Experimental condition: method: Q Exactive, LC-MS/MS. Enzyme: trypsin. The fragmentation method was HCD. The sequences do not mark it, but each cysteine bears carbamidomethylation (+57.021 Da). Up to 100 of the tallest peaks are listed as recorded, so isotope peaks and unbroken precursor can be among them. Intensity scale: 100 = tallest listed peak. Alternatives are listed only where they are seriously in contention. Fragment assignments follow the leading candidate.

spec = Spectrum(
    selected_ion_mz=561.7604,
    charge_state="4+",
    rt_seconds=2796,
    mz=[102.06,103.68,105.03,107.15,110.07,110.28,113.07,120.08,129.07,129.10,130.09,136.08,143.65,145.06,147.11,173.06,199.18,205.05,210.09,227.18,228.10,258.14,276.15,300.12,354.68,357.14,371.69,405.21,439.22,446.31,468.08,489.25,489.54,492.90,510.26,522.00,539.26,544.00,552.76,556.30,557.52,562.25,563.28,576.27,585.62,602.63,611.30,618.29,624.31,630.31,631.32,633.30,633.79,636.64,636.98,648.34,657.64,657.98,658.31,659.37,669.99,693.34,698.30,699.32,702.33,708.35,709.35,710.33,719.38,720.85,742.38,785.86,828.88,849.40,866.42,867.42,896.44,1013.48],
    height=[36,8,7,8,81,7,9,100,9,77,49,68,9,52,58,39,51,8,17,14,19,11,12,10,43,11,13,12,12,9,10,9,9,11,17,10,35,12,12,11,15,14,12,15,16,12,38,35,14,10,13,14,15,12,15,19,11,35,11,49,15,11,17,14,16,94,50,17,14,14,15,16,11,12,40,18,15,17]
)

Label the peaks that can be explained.
y1	147.11
y2	276.15
y3	439.22
y4	510.26
y5	611.30
y6	708.35
y6^2	354.68
y7^2	405.21
y8	866.42
y9	1013.48
y15^3	585.62
y17^3	657.64
y19^3	710.33
b2	173.06
y1-H2O	129.10
y1-NH3	130.09
y2-H2O	258.14
y8-NH3	849.40
b4-H2O	357.14
a2	145.06
precursor-NH3^4	557.52
internal-PTAYE	562.25
immonium E	102.06
immonium H	110.07
immonium F	120.08
immonium Y	136.08
y6 13C	709.35
y8 13C	867.42

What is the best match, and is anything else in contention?
DGTTDVTRTM(+15.99)HFGTPTAYEK
Confidence: 0.99